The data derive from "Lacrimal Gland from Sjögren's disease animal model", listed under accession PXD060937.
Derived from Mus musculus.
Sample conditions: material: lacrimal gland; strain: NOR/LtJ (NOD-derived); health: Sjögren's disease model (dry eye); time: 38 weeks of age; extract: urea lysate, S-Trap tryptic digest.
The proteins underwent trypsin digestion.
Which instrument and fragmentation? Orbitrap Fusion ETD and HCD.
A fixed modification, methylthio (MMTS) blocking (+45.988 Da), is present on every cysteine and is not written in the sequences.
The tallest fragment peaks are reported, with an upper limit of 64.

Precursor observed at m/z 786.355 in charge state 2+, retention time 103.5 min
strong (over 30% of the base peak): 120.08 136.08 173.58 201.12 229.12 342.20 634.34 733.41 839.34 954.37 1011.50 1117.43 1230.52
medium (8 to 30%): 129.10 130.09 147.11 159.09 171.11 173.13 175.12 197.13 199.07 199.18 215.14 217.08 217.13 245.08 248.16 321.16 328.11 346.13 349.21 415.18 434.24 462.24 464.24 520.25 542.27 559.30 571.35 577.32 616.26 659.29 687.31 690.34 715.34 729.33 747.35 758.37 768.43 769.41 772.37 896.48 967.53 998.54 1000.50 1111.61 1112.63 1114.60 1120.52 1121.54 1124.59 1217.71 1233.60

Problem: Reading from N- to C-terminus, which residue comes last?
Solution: Arginine, symbol R.

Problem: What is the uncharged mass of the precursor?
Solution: The neutral mass is 1570.695 Da, from (m/z − 1.00728) × 2.

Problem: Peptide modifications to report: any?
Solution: Negative.

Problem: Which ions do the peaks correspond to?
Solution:
175.12 → y1+
559.30 → y4+
690.34 → y5+
839.34 → y6+
954.37 → y7+
1117.43 → y8+
1230.52 → y9+
229.12 → b2+
342.20 → b3+
542.27 → y4-NH3+
201.12 → a2+
415.18 → int(MPW)
136.08 → imm(Y)
159.09 → imm(W)

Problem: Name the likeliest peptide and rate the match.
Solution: DLLLYDCMPWTR, firm, 99%

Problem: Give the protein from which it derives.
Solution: Beta-2-syntrophin (Sntb2, Q61235), residues 336 to 347.